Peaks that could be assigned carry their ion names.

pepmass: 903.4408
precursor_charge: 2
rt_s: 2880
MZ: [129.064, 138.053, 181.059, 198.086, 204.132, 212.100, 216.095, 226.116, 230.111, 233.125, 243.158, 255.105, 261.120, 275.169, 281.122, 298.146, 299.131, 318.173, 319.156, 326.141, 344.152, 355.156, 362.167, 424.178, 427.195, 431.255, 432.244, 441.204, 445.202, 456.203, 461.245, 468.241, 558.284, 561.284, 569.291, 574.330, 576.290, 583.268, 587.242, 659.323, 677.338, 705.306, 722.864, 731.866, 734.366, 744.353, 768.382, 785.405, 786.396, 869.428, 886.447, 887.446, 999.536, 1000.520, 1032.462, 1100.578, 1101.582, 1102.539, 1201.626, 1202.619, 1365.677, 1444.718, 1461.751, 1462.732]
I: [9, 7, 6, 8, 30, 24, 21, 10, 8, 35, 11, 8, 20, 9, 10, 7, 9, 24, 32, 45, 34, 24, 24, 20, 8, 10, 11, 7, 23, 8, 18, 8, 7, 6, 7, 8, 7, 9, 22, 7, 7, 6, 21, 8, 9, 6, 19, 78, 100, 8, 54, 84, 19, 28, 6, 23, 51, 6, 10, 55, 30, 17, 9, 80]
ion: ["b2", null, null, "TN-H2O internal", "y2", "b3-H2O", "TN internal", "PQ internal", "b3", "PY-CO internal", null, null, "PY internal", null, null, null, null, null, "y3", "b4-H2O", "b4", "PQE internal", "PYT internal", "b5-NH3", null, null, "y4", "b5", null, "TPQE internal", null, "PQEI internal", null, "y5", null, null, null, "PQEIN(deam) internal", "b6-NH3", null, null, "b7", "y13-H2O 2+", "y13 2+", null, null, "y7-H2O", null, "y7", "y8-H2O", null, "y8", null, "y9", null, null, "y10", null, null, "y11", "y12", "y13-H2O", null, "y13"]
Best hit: AGTNPYTTITPQEIN(deam)GK (95%); else AGTNPYTTITPQ(deam)EINGK (5%)
Molecular formula: C78H124N20O29; Calculated mass: 1804.8843 Da; Matched intensity: 69%; Bonds covered: 13 of 16; Protein match: Alpha-actinin-1 (ACTN1, P12814); Position in protein: 587-603; Measured neutral mass: 1804.867 Da; Stretches of unproven order: A1-G2, P11-Q12, G16-K17

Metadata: Taxonomy: Homo sapiens. The sample: strain: HCA2-hTert; material: primary fibroblasts; genotype: wild type; treatment: heavy SILAC labeling (13C6 Arg, 13C6 Lys); time: 4 days of labeling; medium: SILAC MEM with 15% dialyzed FBS; setting: confluent quiescent culture; fraction: 5. Fragmentation | HCD.